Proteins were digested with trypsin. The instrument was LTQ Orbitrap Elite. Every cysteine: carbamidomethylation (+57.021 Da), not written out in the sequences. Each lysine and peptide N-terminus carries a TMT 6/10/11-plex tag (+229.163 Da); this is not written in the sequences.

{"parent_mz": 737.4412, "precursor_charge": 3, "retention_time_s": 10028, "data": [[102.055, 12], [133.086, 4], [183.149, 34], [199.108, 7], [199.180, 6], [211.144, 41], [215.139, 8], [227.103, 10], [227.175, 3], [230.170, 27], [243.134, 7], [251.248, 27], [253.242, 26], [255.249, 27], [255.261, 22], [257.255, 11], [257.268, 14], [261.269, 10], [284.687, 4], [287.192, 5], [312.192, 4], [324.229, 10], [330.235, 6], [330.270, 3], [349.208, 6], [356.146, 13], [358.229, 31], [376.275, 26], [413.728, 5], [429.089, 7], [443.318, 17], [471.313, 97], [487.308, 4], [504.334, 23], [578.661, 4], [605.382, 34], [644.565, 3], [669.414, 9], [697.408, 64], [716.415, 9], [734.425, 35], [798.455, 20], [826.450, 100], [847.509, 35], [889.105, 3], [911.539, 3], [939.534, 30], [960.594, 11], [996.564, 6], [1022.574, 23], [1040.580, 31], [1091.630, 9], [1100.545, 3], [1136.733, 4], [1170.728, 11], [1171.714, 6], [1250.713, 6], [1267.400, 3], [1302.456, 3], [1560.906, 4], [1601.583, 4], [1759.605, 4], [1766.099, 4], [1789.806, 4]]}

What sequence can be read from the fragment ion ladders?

Given a precursor m/z of 737.4412 and a charge of 3+, the neutral mass equals 2209.302 Da.

In the y series, reading runs from the C-terminus and begins at water plus a proton (19.018):
y1 376.275: +357.257 = K(+229.16)
y2 504.334: +128.059 = Q
y3 605.382: +101.048 = T
y4 734.425: +129.043 = E
y5 847.509: +113.084 = L/I
y6 960.594: +113.085 = L/I
y8 1170.728: +210.134 = a gap that fits L/I + P (order open)
The last y ion falls 1039.58 short of MH+, which corresponds to an unassigned stretch

b ladder, starting at 1.007 for a proton, read from the N-terminus:
b1 287.192: +286.185 = G with the terminal +229.16
b2 358.229: +71.037 = A
b3 471.313: +113.084 = L/I
b5 697.408: +226.095 = a gap that fits E + P (order open)
b6 826.450: +129.042 = E
b7 939.534: +113.084 = L/I
b8 1040.580: +101.046 = T
b10 1250.713: +210.133 = a gap that fits L/I + P (order open)

Putting the steps together: GAL[gap 226.095]ELT[gap 210.133]LLETQK. This is not a full sequence. L stands for leucine or isoleucine, which have the same mass.

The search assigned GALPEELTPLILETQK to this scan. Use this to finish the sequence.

226.095: PE, 226.095 by calculation
210.133: PL, 210.137 by calculation
The whole peptide comes to 2209.298 Da, against 2209.302 measured.

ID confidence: high, 99%
Peak assignments:
- 376.275: y1
- 504.334: y2
- 605.382: y3
- 734.425: y4
- 847.509: y5
- 960.594: y6
- 1170.728: y8
- 287.192: b1
- 358.229: b2
- 471.313: b3
- 697.408: b5
- 826.450: b6
- 939.534: b7
- 1040.580: b8
- 1250.713: b10
- 487.308: y2-NH3
- 716.415: y4-H2O
- 1022.574: b8-H2O
- 330.235: a2
- 443.318: a3
- 669.414: a5
- 798.455: a6
- 911.539: a7
- 183.149: internal LP-CO
- 199.108: internal TP
- 199.180: internal LI-CO
- 211.144: internal LP
- 215.139: internal LT
- 227.103: internal PE
- 227.175: internal LI
- 243.134: internal EL
- 312.192: internal LTP
- 324.229: internal PLI
- 356.146: internal PEE
- 102.055: immonium E
- 230.170: tag ion